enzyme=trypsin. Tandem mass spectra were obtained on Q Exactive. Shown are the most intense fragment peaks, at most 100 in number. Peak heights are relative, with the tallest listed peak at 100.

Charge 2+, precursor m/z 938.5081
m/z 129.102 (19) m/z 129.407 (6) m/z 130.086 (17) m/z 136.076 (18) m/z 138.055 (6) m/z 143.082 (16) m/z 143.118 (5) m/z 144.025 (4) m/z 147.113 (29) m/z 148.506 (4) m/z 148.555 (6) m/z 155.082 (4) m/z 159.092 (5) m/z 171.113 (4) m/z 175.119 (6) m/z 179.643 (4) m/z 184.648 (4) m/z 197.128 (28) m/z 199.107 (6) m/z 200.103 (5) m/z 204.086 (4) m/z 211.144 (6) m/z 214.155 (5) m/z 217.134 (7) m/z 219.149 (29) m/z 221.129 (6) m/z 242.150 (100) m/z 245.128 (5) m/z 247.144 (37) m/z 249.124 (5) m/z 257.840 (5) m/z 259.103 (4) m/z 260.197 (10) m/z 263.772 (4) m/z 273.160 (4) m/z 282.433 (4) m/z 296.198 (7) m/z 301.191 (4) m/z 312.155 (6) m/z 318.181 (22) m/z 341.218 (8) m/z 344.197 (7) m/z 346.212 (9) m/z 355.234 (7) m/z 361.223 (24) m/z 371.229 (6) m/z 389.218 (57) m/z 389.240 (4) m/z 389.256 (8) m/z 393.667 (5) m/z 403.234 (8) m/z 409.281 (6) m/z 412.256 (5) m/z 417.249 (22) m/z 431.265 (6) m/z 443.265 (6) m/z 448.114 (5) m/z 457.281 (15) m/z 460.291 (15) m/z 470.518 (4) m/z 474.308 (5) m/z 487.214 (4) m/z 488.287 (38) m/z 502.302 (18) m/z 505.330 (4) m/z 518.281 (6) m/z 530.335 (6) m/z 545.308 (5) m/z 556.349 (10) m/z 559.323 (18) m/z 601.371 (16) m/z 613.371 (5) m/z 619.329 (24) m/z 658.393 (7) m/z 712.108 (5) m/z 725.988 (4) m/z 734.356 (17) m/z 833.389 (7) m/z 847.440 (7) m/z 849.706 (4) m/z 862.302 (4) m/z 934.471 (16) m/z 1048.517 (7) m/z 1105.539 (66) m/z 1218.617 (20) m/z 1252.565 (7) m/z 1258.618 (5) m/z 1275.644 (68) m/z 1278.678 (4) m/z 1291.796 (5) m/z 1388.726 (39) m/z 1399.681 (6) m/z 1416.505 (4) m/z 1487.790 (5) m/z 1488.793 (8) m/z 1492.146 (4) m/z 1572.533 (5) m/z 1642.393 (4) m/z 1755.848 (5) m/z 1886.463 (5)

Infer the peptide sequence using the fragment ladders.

The precursor has m/z 938.5081 and charge 2+, which gives a neutral mass of 1875.002 Da.

Stepping through the y ions from the C-terminus, beginning from water plus a proton (19.018):
y1 147.113: +128.095 = K
y2 260.197: +113.084 = L/I
y3 389.240: +129.043 = E
y4 518.281: +129.041 = E
y5 619.329: +101.048 = T
y6 734.356: +115.027 = D
y7 847.440: +113.084 = L/I
y8 934.471: +87.031 = S
y9 1048.517: +114.046 = N
y10 1105.539: +57.022 = G
y11 1218.617: +113.078 = L/I
y12 1275.644: +57.027 = G
y13 1388.726: +113.082 = L/I
Step from the last y ion to MH+: 487.28 = unidentified residues

b series | from N-terminus | start H+ (1.007):
b2 143.082: +142.075 = perhaps A + A
b3 242.150: +99.068 = V
b4 389.218: +147.068 = F
b5 488.287: +99.069 = V
b6 601.371: +113.084 = L/I
b7 658.393: +57.022 = G

Sequence with mass gaps: [142.075 Da]VFVLGLGNSLDTEELK. L is written for L/I.

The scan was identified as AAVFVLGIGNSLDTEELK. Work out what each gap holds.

The gap of 142.075 is AA, calculated 142.074.
Calculated mass 1874.999 Da; observed 1875.002 Da.

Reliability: 0.99
Identified fragments:
* 242.150 = b3
* 1275.644 = y12
* 1105.539 = y10
* 389.218 = b4
* 1388.726 = y13
* 488.287 = b5
* 247.144 = internal-VF
* 219.149 = internal-VF-CO
* 147.113 = y1
* 619.329 = y5
* 361.223 = a4
* 318.181 = internal-AVF
* 417.249 = internal-AVFV
* 1218.617 = y11
* 129.102 = y1-H2O
* 734.356 = y6
* 130.086 = y1-NH3
* 143.082 = b2
* 934.471 = y8
* 601.371 = b6
* 460.291 = a5
* 260.197 = y2
* 346.212 = internal-VFV
* 341.218 = internal-LGIG
* 1048.517 = y9
* 658.393 = b7
* 847.440 = y7
* 518.281 = y4
* 371.229 = y3-H2O
* 214.155 = a3
* 143.118 = internal-AV-CO
* 1258.618 = y12-NH3
* 171.113 = internal-AV
* 389.240 = y3
* 259.103 = internal-GNS